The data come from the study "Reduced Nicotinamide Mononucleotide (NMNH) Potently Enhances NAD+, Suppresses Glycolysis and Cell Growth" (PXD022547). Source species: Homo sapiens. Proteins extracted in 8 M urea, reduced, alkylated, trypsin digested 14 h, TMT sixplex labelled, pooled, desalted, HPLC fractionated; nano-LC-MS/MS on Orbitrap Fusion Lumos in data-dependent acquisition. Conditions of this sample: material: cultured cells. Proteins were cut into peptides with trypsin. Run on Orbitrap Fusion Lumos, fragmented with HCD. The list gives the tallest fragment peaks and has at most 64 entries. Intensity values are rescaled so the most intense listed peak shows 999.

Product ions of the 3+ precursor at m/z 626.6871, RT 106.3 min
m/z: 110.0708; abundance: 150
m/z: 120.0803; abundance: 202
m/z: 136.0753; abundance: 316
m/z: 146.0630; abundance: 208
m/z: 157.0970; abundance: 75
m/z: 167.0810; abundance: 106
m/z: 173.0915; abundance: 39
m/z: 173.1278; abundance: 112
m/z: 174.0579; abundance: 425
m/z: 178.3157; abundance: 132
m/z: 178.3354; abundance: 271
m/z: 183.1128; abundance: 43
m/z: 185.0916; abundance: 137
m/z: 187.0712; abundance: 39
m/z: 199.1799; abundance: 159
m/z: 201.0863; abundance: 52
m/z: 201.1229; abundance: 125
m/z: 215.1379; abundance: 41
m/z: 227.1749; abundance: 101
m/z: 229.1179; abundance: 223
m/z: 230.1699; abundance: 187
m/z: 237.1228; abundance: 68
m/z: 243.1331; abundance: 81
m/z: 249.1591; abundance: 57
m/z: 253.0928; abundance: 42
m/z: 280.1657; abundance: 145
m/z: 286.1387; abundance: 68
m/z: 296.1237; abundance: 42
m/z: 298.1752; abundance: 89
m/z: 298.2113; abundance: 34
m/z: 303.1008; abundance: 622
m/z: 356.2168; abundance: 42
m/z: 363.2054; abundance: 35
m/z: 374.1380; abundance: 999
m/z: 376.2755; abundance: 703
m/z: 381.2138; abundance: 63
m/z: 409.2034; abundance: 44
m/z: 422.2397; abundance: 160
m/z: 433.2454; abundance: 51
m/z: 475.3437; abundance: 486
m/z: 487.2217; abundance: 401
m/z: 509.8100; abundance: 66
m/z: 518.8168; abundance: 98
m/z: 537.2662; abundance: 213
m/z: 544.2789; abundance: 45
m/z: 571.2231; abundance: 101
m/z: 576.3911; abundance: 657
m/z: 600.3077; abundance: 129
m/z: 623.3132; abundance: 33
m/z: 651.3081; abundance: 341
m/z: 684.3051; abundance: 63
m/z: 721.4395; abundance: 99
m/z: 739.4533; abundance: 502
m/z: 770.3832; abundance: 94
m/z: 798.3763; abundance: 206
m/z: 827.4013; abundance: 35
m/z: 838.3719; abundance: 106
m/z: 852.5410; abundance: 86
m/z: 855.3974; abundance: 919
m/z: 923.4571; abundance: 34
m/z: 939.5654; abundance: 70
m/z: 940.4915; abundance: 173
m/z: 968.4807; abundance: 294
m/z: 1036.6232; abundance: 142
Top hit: (+42.01)-MEALILEPSLYTVK(+229.16), probability 99%
Theoretical neutral mass: 1877.0423 Da
Mass error: -1.5 ppm
Backbone bonds with an ion: 12 of 13
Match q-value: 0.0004
Protein: Coatomer subunit zeta-1 (COPZ1, P61923)
Organism: Homo sapiens
Order not fixed by the main ion series: L6-E7
Assigned peaks:
374.1380: b3
376.2755: y1
576.3911: y3
303.1008: b2
739.4533: y4
475.3437: y2
174.0579: b1
487.2217: b4
136.0753: imm(Y)
146.0630: a1
230.1699: intact tag
199.1799: int. LI-CO
280.1657: int. PSL-H2O
1036.6232: y7
185.0916: int. PS
600.3077: b5
201.1229: int. SL
173.1278: int. SL-CO
167.0810: int. PS-H2O
227.1749: int. LI
721.4395: y4-H2O
518.8168: y7++
298.1752: int. PSL
852.5410: y5
243.1331: int. LE
157.0970: int. PS-CO
939.5654: y6
509.8100: y7-H2O++
201.0863: int. EA
183.1128: int. SL-H2O
356.2168: int. ILE
215.1379: int. LE-CO
173.0915: int. EA-CO
298.2113: int. ALI